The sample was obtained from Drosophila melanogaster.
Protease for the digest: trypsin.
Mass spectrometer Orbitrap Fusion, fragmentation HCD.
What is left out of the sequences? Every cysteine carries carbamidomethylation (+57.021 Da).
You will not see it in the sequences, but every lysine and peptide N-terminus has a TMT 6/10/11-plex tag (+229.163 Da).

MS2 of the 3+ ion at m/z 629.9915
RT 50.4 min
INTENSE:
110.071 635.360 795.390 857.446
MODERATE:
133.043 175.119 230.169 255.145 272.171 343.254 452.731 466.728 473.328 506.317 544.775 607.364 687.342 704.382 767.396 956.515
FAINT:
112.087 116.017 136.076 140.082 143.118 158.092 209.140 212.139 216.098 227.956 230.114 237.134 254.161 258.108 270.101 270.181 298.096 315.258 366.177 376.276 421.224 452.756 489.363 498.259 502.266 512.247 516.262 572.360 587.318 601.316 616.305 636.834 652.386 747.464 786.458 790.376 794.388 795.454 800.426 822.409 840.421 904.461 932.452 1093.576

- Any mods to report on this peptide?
  No modifications to list.

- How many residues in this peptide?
  Number of residues: 14.

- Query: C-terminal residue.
  R = arginine.

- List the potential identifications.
  IYECHVGIASQEPR (prob. 0.99)

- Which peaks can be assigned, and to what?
  y1 175.119, y2 272.171, y5 616.305, y6 687.342, y7 800.426, y8 857.446, y9 956.515, y10 1093.576, b1 343.254, b2 506.317, b3 635.360, b4 795.390, b5 932.452, b5^2 466.728, b6^2 516.262, b7^2 544.775, b8^2 601.316, b9^2 636.834, y1-NH3 158.092, y2-H2O 254.161, y2-NH3 255.145, y4-NH3 512.247, y8-NH3 840.421, a1 315.258, a3 607.364, a4 767.396, a5 904.461, int(HV-CO) 209.140, int(SQ) 216.098, int(QE-CO) 230.114, int(HV) 237.134, int(QE) 258.108, int(CH-CO) 270.101, int(VGI) 270.181, int(CH) 298.096, imm H 110.071, imm R-NH3 112.087, imm C(cam) 133.043, imm Y 136.076, cleaved tag 230.169

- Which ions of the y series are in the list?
  y1, y2, y5, y6, y7, y8, y9 and y10.

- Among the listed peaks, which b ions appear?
  b1, b2, b3, b4, b5, b6, b7, b8 and b9.

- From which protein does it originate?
  1,4-alpha-glucan branching enzyme (AGBE-RA, U3NIM6), residues 223 to 236 (not unique: other genes encoding it, 1).

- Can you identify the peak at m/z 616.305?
  The annotation at m/z 616.305 is y5, which stands for the last 5 residues (SQEPR), charge 1+.